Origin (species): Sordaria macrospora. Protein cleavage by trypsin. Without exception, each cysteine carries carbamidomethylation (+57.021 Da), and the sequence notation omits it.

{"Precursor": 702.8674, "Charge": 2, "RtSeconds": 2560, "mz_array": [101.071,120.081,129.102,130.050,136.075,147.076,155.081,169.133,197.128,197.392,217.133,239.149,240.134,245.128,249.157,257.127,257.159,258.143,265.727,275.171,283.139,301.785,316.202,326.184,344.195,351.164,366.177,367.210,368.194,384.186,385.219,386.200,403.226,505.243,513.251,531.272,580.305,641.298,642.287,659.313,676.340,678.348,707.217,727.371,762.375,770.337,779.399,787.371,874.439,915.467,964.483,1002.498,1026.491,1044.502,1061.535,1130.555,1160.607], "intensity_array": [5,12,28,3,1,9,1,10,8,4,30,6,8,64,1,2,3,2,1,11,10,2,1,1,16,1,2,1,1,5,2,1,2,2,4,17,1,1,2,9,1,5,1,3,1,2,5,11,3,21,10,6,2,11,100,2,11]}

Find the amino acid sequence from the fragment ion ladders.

Precursor (2+) at m/z 702.8674: neutral mass 1403.720 Da.

The y series is read from the C-terminus and starts from water plus a proton (19.018):
y1 147.076: +128.058 = Q
y2 275.171: +128.095 = K
y3 403.226: +128.055 = Q
y5 678.348: +275.122 = maybe F + Q, or K + M(+15.99); order not shown
y6 779.399: +101.051 = T
y8 964.483: +185.084 = maybe A + N, or G + Q; order not shown
y9 1061.535: +97.052 = P
y10 1160.607: +99.072 = V
The last y ion falls 244.12 short of MH+, which corresponds to maybe F + P, or L/I + M; order not shown

Stepping through the b ions from the N-terminus, beginning from a proton (1.007):
b2 245.128: +244.121 = maybe F + P, or L/I + M; order not shown
b3 344.195: +99.067 = V
b 727.371: +383.176 = residues not identified by this step
b 874.439: +147.068 = F
b 1002.498: +128.059 = Q
b 1130.555: +128.057 = Q
Mass difference, last b ion to MH+ minus H2O: 256.16 = maybe K + Q; order not shown

Combined: [244.121 Da]VP[185.084 Da]TFQQKQ. These steps give only the mass of each gap.

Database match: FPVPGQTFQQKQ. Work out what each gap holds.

FP accounts for the 244.121 gap (calc. 244.121).
GQ accounts for the 185.084 gap (calc. 185.080).
Peptide mass: 1403.720 Da (calculated).

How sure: 0.99
Peak identities: 101.07 is imm(Q) | 120.08 is imm(F) | 130.05 is y1-17 | 147.08 is y1 | 155.08 is PG internal | 169.13 is PV-28 internal | 197.13 is PV internal | 217.13 is a2 | 245.13 is b2 | 257.16 is y2-18 | 258.14 is y2-17 | 275.17 is y2 | 283.14 is PGQ internal | 316.20 is a3 | 326.18 is b3-18 | 344.20 is b3 | 384.19 is PGQT internal | 385.22 is y3-18 | 386.20 is y3-17 | 403.23 is y3 | 531.27 is y9^2 | 580.31 is PVPGQT internal | 659.31 is PGQTFQ internal | 678.35 is y5 | 727.37 is b7 | 762.38 is y6-17 | 779.40 is y6 | 874.44 is b8 | 964.48 is y8 | 1002.50 is b9 | 1044.50 is y9-17 | 1061.54 is y9 | 1130.56 is b10 | 1160.61 is y10